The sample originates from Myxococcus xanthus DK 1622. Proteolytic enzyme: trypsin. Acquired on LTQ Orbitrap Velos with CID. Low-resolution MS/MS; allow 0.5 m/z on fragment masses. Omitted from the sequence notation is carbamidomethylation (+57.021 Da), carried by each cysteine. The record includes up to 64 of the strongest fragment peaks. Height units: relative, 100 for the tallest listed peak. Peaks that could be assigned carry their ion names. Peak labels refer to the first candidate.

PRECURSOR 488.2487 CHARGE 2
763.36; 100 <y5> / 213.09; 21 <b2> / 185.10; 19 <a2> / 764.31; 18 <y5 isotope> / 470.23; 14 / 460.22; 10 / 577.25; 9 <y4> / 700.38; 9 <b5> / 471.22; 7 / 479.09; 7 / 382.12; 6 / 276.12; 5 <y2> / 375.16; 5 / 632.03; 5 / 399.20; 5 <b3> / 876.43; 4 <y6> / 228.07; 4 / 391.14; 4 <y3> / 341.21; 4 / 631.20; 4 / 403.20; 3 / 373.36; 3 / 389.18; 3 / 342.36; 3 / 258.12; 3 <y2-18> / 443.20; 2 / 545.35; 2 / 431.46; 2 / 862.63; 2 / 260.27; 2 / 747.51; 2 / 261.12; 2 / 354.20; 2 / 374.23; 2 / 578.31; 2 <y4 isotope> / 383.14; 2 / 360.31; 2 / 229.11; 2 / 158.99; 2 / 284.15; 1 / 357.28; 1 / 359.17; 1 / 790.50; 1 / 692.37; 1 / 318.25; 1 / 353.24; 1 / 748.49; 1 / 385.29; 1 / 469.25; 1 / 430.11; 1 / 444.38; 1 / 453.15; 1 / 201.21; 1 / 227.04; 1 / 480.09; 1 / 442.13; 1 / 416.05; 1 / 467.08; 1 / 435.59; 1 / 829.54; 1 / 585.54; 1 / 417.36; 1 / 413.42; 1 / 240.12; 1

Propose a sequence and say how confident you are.
VLWWDEK
Confidence in the match: 0.99

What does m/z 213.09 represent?
m/z 213.09 = b2; the first 2 residues (VL), charge 1+.

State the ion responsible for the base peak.
m/z 763.36 is labelled y5, which refers to the last 5 residues (WWDEK), charge 1+.

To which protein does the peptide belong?
DUF481 domain-containing protein (MXAN_6090, Q1CZE8), residues 203 to 209.

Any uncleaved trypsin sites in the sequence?
No, none.